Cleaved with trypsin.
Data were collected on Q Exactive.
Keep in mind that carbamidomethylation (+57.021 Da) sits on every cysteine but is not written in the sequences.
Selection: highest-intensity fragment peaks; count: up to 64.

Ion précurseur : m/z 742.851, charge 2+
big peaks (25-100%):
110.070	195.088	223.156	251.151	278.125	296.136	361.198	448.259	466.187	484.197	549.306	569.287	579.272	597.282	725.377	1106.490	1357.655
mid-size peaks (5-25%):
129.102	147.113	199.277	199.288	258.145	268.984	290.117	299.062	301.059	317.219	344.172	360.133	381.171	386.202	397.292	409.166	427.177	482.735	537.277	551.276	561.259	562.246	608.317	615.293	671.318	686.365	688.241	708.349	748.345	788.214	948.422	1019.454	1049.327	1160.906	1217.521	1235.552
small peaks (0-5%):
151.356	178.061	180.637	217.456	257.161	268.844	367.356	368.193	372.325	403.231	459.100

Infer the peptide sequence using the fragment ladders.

The precursor sits at m/z 742.851 with charge 2+, so the neutral mass is 1483.687 Da.

Starting from water plus a proton (19.018), the y series reads from the C-terminus:
y1 147.113: +128.095 = K
y3 403.231: +256.118 = a gap consistent with Q + Q
y(n) 748.345: +345.114 = an unresolved gap
y(n) 948.422: +200.077 = a gap that may be A + E (this step gives no order)
y(n) 1019.454: +71.032 = A
y(n) 1106.490: +87.036 = S
Remaining mass between the last y ion and MH+: 378.20 = an unresolved gap

b series read N-terminus first; origin at a proton (1.007):
b2 251.151: +250.144 = a gap that may be H + L/I (this step gives no order)
b(n) 537.277: +286.126 = an unresolved gap
b(n) 608.317: +71.040 = A

Joining the ladders at b 251.151 and y 1106.490: 128.06 = Q
Joining the ladders at b 608.317 and y 748.345: 129.04 = E

That gives [250.144 Da]QSAAE[345.114 Da][256.118 Da]K; these steps do not settle the rest.

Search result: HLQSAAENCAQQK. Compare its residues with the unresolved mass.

HL accounts for the 250.144 gap (calc. 250.143).
NC[+57.0215]A accounts for the 345.114 gap (calc. 345.111).
QQ accounts for the 256.118 gap (calc. 256.117).
Total: 1483.684 Da calculated, 1483.687 Da from the precursor.

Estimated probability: 99%
Peak labels: {"110.070": "immonium H", "129.102": "y(1)-H2O", "147.113": "y(1)", "223.156": "a(2)", "251.151": "b(2)", "257.161": "y(2)-H2O", "258.145": "y(2)-NH3", "360.133": "internal-CAQ", "361.198": "b(3)-H2O", "386.202": "y(3)-NH3", "403.231": "y(3)", "537.277": "b(5)", "608.317": "b(6)", "748.345": "y(6)", "948.422": "y(8)", "1019.454": "y(9)", "1106.490": "y(10)", "1217.521": "y(11)-NH3"}